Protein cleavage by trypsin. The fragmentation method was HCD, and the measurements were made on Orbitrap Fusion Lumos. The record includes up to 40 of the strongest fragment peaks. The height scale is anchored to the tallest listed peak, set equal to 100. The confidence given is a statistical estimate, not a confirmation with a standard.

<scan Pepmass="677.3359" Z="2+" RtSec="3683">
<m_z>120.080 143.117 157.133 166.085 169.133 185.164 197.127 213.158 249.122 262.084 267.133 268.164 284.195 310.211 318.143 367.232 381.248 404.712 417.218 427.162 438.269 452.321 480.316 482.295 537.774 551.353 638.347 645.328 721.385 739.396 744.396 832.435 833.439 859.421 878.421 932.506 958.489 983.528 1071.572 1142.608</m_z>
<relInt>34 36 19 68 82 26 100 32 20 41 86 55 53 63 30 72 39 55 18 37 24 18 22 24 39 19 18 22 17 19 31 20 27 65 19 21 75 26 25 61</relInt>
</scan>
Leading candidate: GIPVIATSSTC(cam)TF 0.50 / GIPVLATSSTC(cam)TF 0.50
Leucine and isoleucine cannot be told apart here.
Precursor neutral mass: 1352.657 Da
Fragment assignments for the leading candidate:
  166.085 y1+
  267.133 y2+
  427.162 y3+
  268.164 b3+
  367.232 b4+
  480.316 b5+
  551.353 b6+
  249.122 y2-H2O+
  143.117 a2+
  452.321 a5+
  284.195 internal VIA
  310.211 internal IPV
  381.248 internal PVIA
  482.295 internal PVIAT
  120.080 imm. F